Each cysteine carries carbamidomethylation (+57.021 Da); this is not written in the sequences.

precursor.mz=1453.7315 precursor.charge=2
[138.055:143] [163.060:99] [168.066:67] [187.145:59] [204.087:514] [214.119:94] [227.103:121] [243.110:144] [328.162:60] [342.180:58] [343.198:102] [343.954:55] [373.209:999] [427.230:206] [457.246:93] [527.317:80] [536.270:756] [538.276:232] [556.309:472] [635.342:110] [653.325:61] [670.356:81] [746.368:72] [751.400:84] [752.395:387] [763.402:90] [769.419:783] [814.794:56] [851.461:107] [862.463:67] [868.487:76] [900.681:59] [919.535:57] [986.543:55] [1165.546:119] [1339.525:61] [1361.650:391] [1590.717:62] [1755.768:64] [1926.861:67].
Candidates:
1. TLQNVNVVIATYNDPVMGDVQVYPEK (99%)
Mods: none; Calculated mass: 2905.4532 Da; Precursor error: -1.6 ppm; Share of listed intensity explained: 78%; Backbone bonds with an ion: 14 of 25; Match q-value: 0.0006; From protein: Elongation factor 2 (Tb10.70.2650, Q38BE4); Protein positions: 179-204; Taxon: Trypanosoma brucei; Precursor neutral mass: 2905.448 Da
What each peak is: a2 = 187.145; internal NV = 214.119; internal PE = 227.103; internal QN = 243.110; internal NVN = 328.162; internal QNV = 342.180; b3 = 343.198; y3 = 373.209; internal NVNV = 427.230; b4 = 457.246; y4 = 536.270; b5 = 556.309; y5 = 635.342; b6-NH3 = 653.325; b6 = 670.356; y6-NH3 = 746.368; b7-H2O = 751.400; b7-NH3 = 752.395; y6 = 763.402; b7 = 769.419; b8-NH3 = 851.461; y7 = 862.463; b8 = 868.487; y10 = 1165.546; y12 = 1361.650; y14 = 1590.717

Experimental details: Taxonomy: Trypanosoma brucei. Sample conditions: material: cells; time: bloodstream form. Proteolysis: trypsin. Run on Q Exactive. Fragments with a clear isotope pattern were recalculated as singly charged ions.